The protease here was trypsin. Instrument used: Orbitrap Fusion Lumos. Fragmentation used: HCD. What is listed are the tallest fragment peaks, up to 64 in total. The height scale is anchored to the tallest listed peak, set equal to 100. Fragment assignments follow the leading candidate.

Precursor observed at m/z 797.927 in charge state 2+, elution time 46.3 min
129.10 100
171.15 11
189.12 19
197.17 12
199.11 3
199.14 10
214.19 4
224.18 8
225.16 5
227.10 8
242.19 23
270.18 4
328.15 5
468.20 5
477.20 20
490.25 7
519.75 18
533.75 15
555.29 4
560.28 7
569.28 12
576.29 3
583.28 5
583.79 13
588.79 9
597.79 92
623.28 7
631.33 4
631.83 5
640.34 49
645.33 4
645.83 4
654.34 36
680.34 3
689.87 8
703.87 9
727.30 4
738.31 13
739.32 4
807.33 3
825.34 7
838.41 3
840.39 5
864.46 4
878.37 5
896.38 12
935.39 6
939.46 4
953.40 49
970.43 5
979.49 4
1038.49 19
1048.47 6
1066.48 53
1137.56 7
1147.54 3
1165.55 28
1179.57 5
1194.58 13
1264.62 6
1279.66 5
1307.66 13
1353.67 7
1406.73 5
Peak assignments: y2 (189.12), y14 (1353.67), b2 (242.19), b8 (864.46), b9 (979.49), b9^2 (490.25), b11 (1137.56), b11^2 (569.28), b12 (1194.58), b12^2 (597.79), b13 (1307.66), b13^2 (654.34), b14 (1406.73), b14^2 (703.87), y3-H2O (270.18), y12-H2O^2 (555.29), b2-H2O (224.18), b2-NH3 (225.16), b11-H2O^2 (560.28), b12-H2O^2 (588.79), b13-H2O^2 (645.33), a2 (214.19), a13 (1279.66), PET internal (328.15), PETGTH internal (623.28), b13-H2O^2+i (645.83)
Possible peptides: {"KLPETGTHDSAGLVVA": "fairly high, 90%"}
Elemental formula: C69H115N19O24
Share of listed intensity explained: 37%
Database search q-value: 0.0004
Neutral mass: 1593.839 Da
Order taken from the database: K1-L2, P3-H8, S10-A11, V15-A16